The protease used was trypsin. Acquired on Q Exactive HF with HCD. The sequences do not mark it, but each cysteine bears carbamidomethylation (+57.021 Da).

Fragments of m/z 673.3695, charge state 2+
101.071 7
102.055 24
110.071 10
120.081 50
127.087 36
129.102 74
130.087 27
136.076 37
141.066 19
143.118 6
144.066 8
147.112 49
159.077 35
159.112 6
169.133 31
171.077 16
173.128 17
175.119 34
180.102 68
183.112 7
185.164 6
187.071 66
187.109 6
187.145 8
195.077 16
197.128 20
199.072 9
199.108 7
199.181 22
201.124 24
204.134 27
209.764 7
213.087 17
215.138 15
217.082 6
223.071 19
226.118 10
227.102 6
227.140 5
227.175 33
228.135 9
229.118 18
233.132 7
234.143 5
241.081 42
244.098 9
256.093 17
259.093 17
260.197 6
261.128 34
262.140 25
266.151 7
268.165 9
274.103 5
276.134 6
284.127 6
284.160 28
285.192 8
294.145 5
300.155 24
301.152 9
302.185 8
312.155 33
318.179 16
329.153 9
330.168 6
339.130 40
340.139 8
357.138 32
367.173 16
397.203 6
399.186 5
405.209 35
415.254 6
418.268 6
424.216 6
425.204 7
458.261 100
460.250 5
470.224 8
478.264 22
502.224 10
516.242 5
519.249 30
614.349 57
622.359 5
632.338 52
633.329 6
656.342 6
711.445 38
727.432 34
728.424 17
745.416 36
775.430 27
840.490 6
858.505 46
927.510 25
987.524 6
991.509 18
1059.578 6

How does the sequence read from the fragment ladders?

The precursor at m/z 673.3695, charge 2+, has a neutral mass of 1344.724 Da.

The y-ion series, read from the C-terminus, with a start of 19.018 (water plus a proton):
y1 147.112: +128.094 = K
y2 204.134: +57.022 = G
y3 318.179: +114.045 = N
y4 405.209: +87.030 = S
y5 519.249: +114.040 = N
y6 632.338: +113.089 = L/I
y7 745.416: +113.078 = L/I
y8 858.505: +113.089 = L/I
Step from the last y ion to MH+: 487.23 = a gap of unknown composition

b series | from N-terminus | start H+ (1.007):
b? 187.071: +186.064 = a gap that may be W, or A + D, or E + G (this step gives no order)
b? 274.103: +87.032 = S

Between the cleavages of b 274.103 and y 858.505, by the precursor mass: 214.13 = a gap that may be L/I + T (this step gives no order)

These steps get as far as [gap 186.064]S[gap 214.13]LLLNSNGK, leaving the gaps open. Any L could be I.

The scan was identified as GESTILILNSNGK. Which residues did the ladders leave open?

186.064: GE, 186.064 by calculation
214.13: TI, 214.132 by calculation
Peptide mass: 1344.725 Da (calculated).

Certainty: 99%
Explained peaks: 129.102 y1-H2O+; 187.071 b2+; 632.338 y6+; 147.112 y1+; 858.505 y8+; 745.416 y7+; 159.077 a2+; 405.209 y4+; 357.138 b4-H2O+; 519.249 y5+; 204.134 y2+; 130.087 y1-NH3+; 102.055 E immonium; 256.093 b3-H2O+; 318.179 y3+; 502.224 y5-NH3+; 301.152 y3-NH3+; 470.224 b5-H2O+; 840.490 y8-H2O+; 415.254 internal STIL; 187.109 y2-NH3+; 274.103 b3+